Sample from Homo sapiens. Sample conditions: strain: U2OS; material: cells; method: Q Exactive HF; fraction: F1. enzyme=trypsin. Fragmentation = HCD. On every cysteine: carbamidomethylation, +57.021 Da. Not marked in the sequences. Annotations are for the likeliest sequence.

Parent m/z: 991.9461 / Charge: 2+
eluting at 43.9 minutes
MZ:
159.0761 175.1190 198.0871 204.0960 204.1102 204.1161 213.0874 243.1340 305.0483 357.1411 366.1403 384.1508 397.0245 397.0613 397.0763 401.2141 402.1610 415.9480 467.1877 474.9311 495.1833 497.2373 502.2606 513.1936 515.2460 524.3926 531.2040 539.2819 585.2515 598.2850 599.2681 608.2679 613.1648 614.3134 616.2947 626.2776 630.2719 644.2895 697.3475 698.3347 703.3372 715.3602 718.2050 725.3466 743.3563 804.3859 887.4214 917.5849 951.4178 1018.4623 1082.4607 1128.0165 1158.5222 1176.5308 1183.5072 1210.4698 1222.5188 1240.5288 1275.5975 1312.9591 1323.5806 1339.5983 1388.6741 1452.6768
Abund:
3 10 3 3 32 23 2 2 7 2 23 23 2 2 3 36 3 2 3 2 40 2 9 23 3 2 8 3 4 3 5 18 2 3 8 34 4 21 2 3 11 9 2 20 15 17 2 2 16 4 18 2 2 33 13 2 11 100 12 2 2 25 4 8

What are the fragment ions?
175.1190,y1
401.2141,y3
502.2606,y4
703.3372,y6
804.3859,y7
951.4178,y8
1082.4607,y9
1183.5072,y10
1240.5288,y11
1339.5983,y12
1452.6768,y13
402.1610,b5
531.2040,b6
644.2895,b7
743.3563,b8
887.4214,y8-CH4SO
1018.4623,y9-CH4SO
1176.5308,y11-CH4SO
1222.5188,y11-H2O
1275.5975,y12-CH4SO
1388.6741,y13-CH4SO
384.1508,b5-H2O
513.1936,b6-H2O
626.2776,b7-H2O
725.3466,b8-H2O
159.0761,a2
616.2947,a7
715.3602,a8
243.1340,int. EL

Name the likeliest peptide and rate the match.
{"EGGGTELVGTMM(ox)TSNTPER": "secure"}

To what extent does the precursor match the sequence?
m/z (calc) = 991.9433; error = +2.8 ppm.